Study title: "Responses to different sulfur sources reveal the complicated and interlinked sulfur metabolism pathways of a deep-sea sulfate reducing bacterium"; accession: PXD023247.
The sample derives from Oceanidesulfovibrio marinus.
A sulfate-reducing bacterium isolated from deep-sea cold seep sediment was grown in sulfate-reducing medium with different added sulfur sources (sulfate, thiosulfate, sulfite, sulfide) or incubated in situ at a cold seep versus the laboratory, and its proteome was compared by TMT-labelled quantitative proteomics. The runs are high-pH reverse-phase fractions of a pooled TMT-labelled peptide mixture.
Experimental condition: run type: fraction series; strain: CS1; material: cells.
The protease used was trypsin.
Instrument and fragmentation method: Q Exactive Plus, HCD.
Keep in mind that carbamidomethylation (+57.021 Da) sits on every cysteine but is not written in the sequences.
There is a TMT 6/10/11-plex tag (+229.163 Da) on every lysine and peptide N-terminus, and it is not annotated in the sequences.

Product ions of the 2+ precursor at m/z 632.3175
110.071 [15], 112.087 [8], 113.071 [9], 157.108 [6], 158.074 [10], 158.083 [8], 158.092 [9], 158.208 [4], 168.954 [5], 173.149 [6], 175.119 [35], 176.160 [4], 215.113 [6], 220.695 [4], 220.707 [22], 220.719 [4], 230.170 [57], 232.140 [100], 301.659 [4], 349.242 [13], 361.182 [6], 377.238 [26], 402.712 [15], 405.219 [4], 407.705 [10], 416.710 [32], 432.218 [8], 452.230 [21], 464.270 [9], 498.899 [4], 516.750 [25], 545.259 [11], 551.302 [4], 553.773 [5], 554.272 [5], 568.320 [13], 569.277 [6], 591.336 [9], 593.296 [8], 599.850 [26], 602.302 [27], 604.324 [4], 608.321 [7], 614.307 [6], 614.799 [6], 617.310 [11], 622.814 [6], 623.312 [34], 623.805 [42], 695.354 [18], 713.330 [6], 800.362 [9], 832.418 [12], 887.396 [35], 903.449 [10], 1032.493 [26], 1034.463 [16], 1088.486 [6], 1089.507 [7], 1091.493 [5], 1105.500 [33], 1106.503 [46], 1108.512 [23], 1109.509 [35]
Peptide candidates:
#1 FSSGSHAEGR: very strong, 99%
PTMs: only the fixed ones; Molecular formula: C50[13C]4H83N16[15N]O18; Error: -0.2 ppm; Matched intensity: 61%; Bond coverage: 9 of 9; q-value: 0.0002; Protein match: Adenylyl-sulfate reductase subunit alpha (DQK91_00230, A0A6P1ZPA3); Protein positions: 471-480; Species: Oceanidesulfovibrio marinus; Measured neutral mass: 1262.620 Da; Order not shown by the fragments: none
Peak annotations: immonium H (110.071); immonium R-NH3 (112.087); y1-H2O (157.108); y1-NH3 (158.092); y1 (175.119); y2-NH3 (215.113); cleaved tag (230.170); y2 (232.140); a1 (349.242); y3 (361.182); b1 (377.238); b6-H2O 2+ (407.705); b6 2+ (416.710); y4 (432.218); b7 2+ (452.230); b2 (464.270); b8 2+ (516.750); b9 2+ (545.259); b3 (551.302); y5 (569.277); b4 (608.321); p-H2O 2+ (623.312); p-NH3 2+ (623.805); b5 (695.354); y7 (713.330); y8 (800.362); b6 (832.418); y9 (887.396); b7 (903.449); b8 (1032.493); b9 (1089.507)